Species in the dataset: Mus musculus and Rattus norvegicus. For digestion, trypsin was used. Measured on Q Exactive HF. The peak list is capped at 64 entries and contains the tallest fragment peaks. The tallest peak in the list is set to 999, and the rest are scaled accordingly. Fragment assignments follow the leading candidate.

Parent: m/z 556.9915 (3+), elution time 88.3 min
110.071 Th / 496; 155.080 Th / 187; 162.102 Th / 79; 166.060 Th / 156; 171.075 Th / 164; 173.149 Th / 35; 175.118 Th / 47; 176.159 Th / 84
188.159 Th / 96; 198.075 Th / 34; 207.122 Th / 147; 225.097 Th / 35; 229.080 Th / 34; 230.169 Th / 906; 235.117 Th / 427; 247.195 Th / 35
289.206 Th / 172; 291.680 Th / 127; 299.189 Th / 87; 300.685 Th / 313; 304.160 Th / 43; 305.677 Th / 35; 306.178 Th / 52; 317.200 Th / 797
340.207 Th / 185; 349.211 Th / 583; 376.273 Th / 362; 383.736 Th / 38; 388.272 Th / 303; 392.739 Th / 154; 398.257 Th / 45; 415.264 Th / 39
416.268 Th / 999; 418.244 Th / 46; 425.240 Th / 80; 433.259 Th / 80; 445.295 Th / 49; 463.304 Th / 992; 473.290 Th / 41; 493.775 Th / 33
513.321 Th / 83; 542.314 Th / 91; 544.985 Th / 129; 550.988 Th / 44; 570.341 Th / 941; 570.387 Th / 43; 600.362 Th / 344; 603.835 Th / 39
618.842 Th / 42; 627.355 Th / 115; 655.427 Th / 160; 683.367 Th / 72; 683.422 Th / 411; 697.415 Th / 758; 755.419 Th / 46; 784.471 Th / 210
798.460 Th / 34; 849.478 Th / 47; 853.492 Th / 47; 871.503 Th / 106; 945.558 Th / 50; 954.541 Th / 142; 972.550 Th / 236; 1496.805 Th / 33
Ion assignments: 376.273 is y1 +K[TMT6plex], 463.304 is y2 +S, 600.362 is y3 +H, 300.685 is y3(2+), 697.415 is y4 +P, 349.211 is y4(2+), 798.460 is y5 +T, 493.775 is y7(2+) +TS, 627.355 is y10(2+) +PGI, 317.200 is b1 +[TMT6plex]-S, 416.268 is b2 +V, 513.321 is b3 +P, 570.341 is b4 +G, 683.422 is b5 +I, 784.471 is b6 +T, 871.503 is b7 +S, 972.550 is b8 +T, 603.835 is b10(2+) +PH, 445.295 is y2-H2O, 291.680 is y3-H2O(2+), 340.207 is y4-H2O(2+), 618.842 is y10-NH3(2+), 398.257 is b2-H2O, 853.492 is b7-H2O, 954.541 is b8-H2O, 289.206 is a1, 388.272 is a2, 655.427 is a5, 550.988 is p-H2O(3+), 155.080 is internal PG, 207.122 is internal PH-CO, 225.097 is internal HS, 235.117 is internal PH, 110.071 is imm(H), 230.169 is tag ion
ID: [TMT6plex]-SVPGITSTPHSK[TMT6plex]
Match confidence: 99%
Modifications: a TMT 6/10/11-plex tag on the N-terminus and a TMT 6/10/11-plex tag on K12
Formula: C68[13C]8H127N17[15N]2O22
Intensity explained: 85%
Cleavages seen: 11 of 11
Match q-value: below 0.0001
Neutral mass: 1667.953 Da
Residues whose order the peaks leave open: none